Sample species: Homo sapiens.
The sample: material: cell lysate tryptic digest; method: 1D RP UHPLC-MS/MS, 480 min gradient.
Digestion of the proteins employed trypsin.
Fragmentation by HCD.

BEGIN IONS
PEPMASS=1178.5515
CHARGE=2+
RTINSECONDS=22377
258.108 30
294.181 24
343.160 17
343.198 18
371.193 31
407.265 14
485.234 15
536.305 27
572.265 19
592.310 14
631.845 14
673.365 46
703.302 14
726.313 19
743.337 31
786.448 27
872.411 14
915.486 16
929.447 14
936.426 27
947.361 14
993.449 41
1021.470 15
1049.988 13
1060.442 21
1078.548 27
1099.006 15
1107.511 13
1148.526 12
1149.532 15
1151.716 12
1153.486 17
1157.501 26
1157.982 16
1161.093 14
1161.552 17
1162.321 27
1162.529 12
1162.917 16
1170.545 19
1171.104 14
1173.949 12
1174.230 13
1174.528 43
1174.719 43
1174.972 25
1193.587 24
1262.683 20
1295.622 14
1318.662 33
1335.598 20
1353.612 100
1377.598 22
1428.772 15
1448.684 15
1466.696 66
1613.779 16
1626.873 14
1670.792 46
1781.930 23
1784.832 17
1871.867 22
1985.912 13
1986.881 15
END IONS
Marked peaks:
- 294.18: y2+ +FK
- 407.27: y3+ +L
- 536.31: y4+ +E
- 673.37: y5+ +H
- 786.45: y6+ +L
- 915.49: y7+ +E
- 1078.55: y8+ +Y
- 1193.59: y9+ +D
- 1353.61: y10+ +C[+57.0215]
- 1466.70: y11+ +I
- 1613.78: y12+ +F
- 1670.79: y13+ +G
- 1784.83: y14+ +N
- 1871.87: y15+ +S
- 936.43: y15++
- 1985.91: y16+ +N
- 993.45: y16++
- 1049.99: y17++ +L
- 1107.51: y18++ +D
- 258.11: b2+ +[+43.0058]-VD
- 371.19: b3+ +L
- 485.23: b4+ +N
- 572.27: b5+ +S
- 743.34: b7+ +NG
- 1335.60: y10-H2O+
- 1448.68: y11-H2O+
- 1099.01: y18-NH3++
- 726.31: b7-NH3+
- 343.20: a3+
- 343.16: internal-DLN
Assignment: [+43.0058]-VDLNSNGFIC[+57.0215]DYELHELFK
P(correct): 99%
Chemical formula: C105H154N26O34S | Matched intensity: 56% | Backbone bonds with an ion: 17 of 18 | Organism: Homo sapiens | Measured neutral mass: 2355.088 Da